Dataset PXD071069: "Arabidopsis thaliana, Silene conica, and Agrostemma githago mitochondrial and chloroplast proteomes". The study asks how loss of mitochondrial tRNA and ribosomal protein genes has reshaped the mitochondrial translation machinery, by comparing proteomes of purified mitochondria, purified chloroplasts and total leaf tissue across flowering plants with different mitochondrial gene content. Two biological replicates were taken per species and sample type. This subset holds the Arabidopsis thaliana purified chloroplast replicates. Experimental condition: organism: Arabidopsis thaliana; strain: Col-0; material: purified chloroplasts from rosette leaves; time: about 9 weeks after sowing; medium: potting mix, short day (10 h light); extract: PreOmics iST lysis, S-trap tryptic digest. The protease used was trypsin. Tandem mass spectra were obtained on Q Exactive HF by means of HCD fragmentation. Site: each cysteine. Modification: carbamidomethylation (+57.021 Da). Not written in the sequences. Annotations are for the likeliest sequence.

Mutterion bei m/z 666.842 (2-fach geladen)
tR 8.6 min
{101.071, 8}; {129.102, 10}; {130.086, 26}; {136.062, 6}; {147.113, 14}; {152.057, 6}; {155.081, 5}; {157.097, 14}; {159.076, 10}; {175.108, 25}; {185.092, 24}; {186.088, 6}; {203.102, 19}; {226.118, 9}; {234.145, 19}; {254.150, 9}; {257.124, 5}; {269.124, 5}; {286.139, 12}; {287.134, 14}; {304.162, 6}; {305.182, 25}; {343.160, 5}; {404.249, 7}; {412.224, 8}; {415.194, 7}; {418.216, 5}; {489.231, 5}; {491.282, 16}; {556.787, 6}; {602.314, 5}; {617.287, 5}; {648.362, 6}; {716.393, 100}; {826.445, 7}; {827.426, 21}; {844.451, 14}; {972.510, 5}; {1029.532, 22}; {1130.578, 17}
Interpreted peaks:
mz,ion
147.113,y1
234.145,y2
305.182,y3
404.249,y4
491.282,y5
716.393,y7
844.451,y8
972.510,y9
1029.532,y10
1130.578,y11
203.102,b2
489.231,b5
617.287,b6
129.102,y1-H2O
130.086,y1-NH3
602.314,y6-NH3
826.445,y8-H2O
827.426,y8-NH3
556.787,y11-H2O^2+
185.092,b2-H2O
286.139,b3-H2O
343.160,b4-H2O
175.108,a2
159.076,internal-TG
186.088,internal-GQ
226.118,internal-QP
257.124,internal-QQ
269.124,internal-TGQ-H2O
287.134,internal-TGQ
415.194,internal-TGQQ
101.071,imm Q
Best hit: TTTGQQPQSVASK, secure
Chemical formula: C54H93N17O22
Share of listed intensity explained: 88%
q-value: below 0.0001